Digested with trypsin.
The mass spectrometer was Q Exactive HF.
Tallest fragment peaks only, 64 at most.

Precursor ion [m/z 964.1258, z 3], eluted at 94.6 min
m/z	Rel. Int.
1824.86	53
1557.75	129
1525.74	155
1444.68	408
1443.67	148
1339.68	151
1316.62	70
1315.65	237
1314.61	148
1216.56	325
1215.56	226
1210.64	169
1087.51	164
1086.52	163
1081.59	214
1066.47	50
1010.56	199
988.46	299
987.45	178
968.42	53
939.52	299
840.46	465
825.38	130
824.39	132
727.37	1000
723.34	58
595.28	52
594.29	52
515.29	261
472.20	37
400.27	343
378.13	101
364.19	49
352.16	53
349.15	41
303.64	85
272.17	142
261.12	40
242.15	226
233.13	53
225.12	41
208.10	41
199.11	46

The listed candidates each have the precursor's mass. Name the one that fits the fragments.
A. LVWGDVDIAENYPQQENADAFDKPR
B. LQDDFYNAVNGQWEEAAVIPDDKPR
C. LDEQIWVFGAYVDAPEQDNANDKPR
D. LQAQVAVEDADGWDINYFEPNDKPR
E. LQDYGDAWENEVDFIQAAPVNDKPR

LQDDFYNAVNGQWEEAAVIPDDKPR (B).

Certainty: almost certain, 99%
Ions assigned: {"272.17": "y2", "400.27": "y3", "515.29": "y4", "727.37": "y6", "364.19": "y6++", "840.46": "y7", "939.52": "y8", "1010.56": "y9", "1081.59": "y10", "1210.64": "y11", "1339.68": "y12", "1525.74": "y13", "1824.86": "y16", "242.15": "b2", "472.20": "b4", "1066.47": "b9", "1316.62": "y23-NH3++", "225.12": "b2-NH3", "349.15": "int. YNA"}
Likely co-fragmented peptide: GNPTLEVEVYTESGAFGR (2+), giving y6 594.29, y7 723.34, y8 824.39, y9 987.45, y10 1086.52, y11 1215.56, y13 1443.67